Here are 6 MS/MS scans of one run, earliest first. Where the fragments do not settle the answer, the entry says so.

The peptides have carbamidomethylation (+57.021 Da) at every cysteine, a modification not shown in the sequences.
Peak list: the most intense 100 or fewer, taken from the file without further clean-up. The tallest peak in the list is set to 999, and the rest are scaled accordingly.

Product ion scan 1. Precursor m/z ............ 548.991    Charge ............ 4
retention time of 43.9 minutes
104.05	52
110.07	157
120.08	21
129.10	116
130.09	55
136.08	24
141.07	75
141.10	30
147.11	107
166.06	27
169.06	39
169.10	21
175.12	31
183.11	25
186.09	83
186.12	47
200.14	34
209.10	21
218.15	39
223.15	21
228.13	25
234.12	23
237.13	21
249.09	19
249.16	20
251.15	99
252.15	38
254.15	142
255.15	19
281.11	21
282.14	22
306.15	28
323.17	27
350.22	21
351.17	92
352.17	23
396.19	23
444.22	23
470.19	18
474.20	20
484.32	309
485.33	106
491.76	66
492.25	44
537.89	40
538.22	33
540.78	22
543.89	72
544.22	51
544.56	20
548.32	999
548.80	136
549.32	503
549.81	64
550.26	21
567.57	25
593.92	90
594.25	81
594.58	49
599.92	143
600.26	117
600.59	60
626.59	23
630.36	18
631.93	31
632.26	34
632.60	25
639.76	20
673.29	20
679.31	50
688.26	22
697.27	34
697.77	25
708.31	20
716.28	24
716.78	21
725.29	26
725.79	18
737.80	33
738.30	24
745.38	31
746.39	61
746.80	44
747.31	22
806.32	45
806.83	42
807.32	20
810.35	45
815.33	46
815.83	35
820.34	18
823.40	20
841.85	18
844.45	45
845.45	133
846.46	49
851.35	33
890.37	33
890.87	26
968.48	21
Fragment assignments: none made
Possible sequences: unidentified

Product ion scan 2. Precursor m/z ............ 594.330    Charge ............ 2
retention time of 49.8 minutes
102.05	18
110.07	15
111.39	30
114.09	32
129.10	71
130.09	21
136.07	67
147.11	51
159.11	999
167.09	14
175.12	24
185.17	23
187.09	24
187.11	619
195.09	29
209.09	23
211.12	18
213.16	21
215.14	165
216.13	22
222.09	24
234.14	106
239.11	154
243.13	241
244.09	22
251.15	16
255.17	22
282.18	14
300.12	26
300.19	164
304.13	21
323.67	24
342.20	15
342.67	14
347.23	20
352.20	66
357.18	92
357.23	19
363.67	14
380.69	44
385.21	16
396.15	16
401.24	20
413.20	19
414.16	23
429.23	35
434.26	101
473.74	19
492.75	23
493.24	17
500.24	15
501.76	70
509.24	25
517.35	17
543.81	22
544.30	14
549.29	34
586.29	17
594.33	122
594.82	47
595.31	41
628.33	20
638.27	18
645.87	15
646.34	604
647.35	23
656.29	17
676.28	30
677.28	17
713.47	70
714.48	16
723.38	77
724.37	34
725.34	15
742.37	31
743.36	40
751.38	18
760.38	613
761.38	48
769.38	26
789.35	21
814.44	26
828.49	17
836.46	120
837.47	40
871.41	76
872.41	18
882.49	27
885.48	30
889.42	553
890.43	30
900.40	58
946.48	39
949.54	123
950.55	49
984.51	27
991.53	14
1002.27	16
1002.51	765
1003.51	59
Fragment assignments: 110.07 Imm-H, 136.07 Imm-Y, 175.12 y(1)+, 211.12 a(2)+, 239.11 b(2)+, 352.20 b(3)+, 543.81 y(9)++, 594.33 p++, 723.38 y(6)+, 836.46 y(7)+, 837.47 y(7)+ 13C, 949.54 y(8)+, 950.55 y(8)+ 13C
Possible sequences: {"THILGQSYLR": 0.50, "something unlisted": 0.50}
Probably co-isolated: SVLENPDSISK [z=2] - 147.11 y(1)+, 187.11 b(2)+, 234.14 y(2)+, 300.19 b(3)+, 347.23 y(3)+, 429.23 b(4)+, 434.26 y(4)+, 549.29 y(5)+, 646.34 y(6)+, 760.38 y(7)+, 889.42 y(8)+, 1002.51 y(9)+

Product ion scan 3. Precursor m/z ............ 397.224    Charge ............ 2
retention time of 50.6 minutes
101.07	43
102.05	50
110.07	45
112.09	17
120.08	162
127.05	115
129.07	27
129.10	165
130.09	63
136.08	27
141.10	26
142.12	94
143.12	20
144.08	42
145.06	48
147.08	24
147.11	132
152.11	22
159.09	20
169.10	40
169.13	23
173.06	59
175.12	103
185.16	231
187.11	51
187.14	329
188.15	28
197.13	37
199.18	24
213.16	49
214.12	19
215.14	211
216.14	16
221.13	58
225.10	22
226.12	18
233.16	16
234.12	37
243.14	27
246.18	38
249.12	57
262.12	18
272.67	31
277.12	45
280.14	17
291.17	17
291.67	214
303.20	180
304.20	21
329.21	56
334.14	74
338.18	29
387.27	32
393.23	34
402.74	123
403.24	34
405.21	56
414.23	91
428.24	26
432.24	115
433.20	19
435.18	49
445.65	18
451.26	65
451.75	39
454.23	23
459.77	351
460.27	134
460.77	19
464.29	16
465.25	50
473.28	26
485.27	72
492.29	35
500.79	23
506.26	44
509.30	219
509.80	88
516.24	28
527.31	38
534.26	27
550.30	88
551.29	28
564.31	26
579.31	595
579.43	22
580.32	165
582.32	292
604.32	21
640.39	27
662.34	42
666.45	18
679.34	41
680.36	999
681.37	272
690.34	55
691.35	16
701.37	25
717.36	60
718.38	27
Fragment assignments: 102.05 Imm-E, 120.08 Imm-F, 129.10 y(1)-H2O+, 130.09 y(1)-NH3+, 147.11 y(1)+, 187.14 a(2)+, 188.15 a(2)+ 13C, 197.13 b(2)-H2O+, 215.14 b(2)+, 216.14 b(2)+ 13C, 221.13 TF-CO internal, 246.18 y(2)+, 249.12 TF internal, 277.12 FE internal, 303.20 y(3)+, 304.20 y(3)+ 13C, 334.14 FEG internal, 414.23 y(4)-H2O+, 432.24 y(4)+, 435.18 TFEG internal, 579.31 y(5)+, 580.32 y(5)+ 13C, 662.34 y(6)-H2O+, 680.36 y(6)+, 681.37 y(6)+ 13C
Possible sequences: {"ITFEGVK": 0.90}

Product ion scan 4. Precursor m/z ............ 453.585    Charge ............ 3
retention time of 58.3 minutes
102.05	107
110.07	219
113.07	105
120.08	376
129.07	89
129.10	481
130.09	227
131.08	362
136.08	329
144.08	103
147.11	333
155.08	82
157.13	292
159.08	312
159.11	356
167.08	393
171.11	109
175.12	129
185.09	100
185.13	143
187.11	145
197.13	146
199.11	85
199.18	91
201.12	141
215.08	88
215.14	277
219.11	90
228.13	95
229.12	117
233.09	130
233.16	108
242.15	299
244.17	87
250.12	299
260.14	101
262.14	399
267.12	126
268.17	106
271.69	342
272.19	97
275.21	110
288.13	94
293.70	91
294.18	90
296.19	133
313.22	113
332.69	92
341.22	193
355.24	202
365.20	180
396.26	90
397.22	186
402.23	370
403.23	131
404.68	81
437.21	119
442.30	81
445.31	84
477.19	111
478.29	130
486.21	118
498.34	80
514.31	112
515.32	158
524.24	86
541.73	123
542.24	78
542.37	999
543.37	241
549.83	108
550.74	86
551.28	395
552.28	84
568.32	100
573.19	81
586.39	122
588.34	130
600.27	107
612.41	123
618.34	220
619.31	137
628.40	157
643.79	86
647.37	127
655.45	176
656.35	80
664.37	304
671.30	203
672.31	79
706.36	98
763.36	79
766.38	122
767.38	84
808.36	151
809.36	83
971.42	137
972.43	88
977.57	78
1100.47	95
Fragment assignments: none made
Possible sequences: unassigned
Some peaks fit a peptide that may have been co-isolated: ASVEYHFFDDK [z=3] - 147.11 y(1)+, 159.08 b(2)+, 262.14 y(2)+, 524.24 y(4)+, 671.30 y(5)+, 808.36 y(6)+, 971.42 y(7)+, 1100.47 y(8)+

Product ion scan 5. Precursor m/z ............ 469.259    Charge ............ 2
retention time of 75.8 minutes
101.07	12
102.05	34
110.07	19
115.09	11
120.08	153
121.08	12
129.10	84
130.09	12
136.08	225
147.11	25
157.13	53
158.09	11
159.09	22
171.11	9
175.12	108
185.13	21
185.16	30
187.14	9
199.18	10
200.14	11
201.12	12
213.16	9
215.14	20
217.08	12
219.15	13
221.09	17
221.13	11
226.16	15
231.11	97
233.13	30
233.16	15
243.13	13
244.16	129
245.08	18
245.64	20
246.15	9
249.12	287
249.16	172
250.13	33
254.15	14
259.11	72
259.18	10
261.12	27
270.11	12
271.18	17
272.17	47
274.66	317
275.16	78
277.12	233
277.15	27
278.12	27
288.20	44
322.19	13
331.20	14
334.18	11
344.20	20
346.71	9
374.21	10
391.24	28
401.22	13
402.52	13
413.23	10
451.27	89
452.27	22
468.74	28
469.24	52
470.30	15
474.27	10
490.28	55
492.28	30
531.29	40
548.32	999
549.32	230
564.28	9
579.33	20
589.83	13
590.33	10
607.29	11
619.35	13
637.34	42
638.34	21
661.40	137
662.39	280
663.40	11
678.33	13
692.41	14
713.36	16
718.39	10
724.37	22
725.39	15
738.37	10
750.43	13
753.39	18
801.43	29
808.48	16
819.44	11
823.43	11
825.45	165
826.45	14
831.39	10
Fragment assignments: 102.05 a(1)+, 120.08 Imm-F, 121.08 Imm-F 13C, 136.08 Imm-Y, 158.09 y(1)-NH3+, 175.12 y(1)+, 233.13 PY-CO internal, 249.12 a(2)+, 250.13 a(2)+ 13C, 259.11 b(2)-H2O+, 261.12 PY internal, 271.18 y(2)-NH3+, 274.66 y(4)++, 275.16 y(4)++ 13C, 277.12 b(2)+, 278.12 b(2)+ 13C, 288.20 y(2)+, 331.20 y(5)++, 374.21 IPY internal, 451.27 y(3)+, 452.27 y(3)+ 13C, 531.29 y(4)-NH3+, 548.32 y(4)+, 549.32 y(4)+ 13C, 661.40 y(5)+, 808.48 y(6)+
Possible sequences: {"EFIPYLR": 0.98}
Probably co-isolated: IYGITFPK [z=2] - 147.11 y(1)+, 244.16 y(2)+, 277.15 b(2)+, 334.18 b(3)+, 391.24 y(3)+, 492.28 y(4)+, 662.39 y(6)+, 825.45 y(7)+

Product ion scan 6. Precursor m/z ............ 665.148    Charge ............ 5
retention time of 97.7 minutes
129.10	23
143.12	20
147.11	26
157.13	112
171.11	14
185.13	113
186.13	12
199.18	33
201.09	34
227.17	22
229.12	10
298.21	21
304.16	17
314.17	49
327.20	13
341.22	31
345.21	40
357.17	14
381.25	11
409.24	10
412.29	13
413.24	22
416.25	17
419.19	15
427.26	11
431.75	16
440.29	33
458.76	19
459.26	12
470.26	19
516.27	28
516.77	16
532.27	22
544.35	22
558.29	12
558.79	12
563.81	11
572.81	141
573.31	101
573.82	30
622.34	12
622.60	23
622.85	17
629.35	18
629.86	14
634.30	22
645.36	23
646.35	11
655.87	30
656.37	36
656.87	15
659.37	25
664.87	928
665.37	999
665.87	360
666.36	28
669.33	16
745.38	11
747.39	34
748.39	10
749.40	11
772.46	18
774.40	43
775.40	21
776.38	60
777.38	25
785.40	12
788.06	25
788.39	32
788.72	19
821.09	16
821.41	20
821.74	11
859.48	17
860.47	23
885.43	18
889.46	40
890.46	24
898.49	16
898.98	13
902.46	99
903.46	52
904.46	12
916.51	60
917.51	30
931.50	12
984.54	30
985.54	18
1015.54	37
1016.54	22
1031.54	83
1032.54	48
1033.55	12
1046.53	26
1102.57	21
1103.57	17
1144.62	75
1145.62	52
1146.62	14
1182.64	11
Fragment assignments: none made
Possible sequences: unassigned
Some peaks fit a peptide that may have been co-isolated: EALIQEILDER [z=2] - 201.09 b(2)+, 304.16 y(2)+, 314.17 b(3)+, 419.19 y(3)+, 532.27 y(4)+, 645.36 y(5)+, 774.40 y(6)+, 902.46 y(7)+, 1015.54 y(8)+

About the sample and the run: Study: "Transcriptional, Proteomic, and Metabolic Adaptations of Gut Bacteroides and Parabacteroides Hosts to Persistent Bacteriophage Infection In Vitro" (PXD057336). Peptides were produced with trypsin as the protease. Data were collected with HCD fragmentation on Orbitrap Exploris 480.